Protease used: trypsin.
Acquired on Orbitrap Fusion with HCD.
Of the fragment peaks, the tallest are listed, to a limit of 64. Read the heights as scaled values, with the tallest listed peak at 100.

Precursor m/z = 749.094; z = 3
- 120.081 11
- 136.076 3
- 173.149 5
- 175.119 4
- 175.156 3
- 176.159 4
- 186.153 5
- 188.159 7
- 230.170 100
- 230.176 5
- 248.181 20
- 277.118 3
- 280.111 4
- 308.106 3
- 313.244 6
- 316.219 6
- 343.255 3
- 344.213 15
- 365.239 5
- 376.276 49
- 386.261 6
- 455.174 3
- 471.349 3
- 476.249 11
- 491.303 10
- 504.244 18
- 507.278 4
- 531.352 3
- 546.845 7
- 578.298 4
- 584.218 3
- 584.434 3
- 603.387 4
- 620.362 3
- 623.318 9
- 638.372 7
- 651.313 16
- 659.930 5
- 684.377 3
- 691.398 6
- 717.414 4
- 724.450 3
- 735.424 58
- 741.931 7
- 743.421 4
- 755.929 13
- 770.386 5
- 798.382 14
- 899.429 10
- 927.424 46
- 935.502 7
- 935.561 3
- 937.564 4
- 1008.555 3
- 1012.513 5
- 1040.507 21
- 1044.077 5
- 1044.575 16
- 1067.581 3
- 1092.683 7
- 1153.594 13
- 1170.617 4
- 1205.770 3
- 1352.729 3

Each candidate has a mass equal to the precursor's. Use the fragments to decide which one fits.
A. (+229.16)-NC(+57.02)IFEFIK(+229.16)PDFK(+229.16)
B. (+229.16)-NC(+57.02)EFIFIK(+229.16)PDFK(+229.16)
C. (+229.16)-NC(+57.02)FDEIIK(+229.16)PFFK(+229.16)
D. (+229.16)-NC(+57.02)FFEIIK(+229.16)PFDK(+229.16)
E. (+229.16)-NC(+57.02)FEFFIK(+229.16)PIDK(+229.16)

Choice D ((+229.16)-NC(+57.02)FFEIIK(+229.16)PFDK(+229.16)).

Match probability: 99%
Identified fragments: 376.276 is y1 | 491.303 is y2 | 638.372 is y3 | 735.424 is y4 | 1092.683 is y5 | 546.845 is y5 2+ | 1205.770 is y6 | 603.387 is y6 2+ | 659.930 is y7 2+ | 724.450 is y8 2+ | 344.213 is b1 | 504.244 is b2 | 651.313 is b3 | 798.382 is b4 | 927.424 is b5 | 1040.507 is b6 | 1153.594 is b7 | 755.929 is b8 2+ | 935.502 is b11 2+ | 620.362 is y3-H2O | 717.414 is y4-H2O | 316.219 is a1 | 476.249 is a2 | 623.318 is a3 | 770.386 is a4 | 899.429 is a5 | 1012.513 is a6 | 743.421 is parent-NH3 3+ | 277.118 is internal FE | 280.111 is internal C(+57.02)F-CO | 308.106 is internal C(+57.02)F | 455.174 is internal C(+57.02)FF | 471.349 is internal IK(+229.16) | 584.218 is internal C(+57.02)FFE | 584.434 is internal IIK(+229.16) | 120.081 is F immonium | 230.170 is tag ion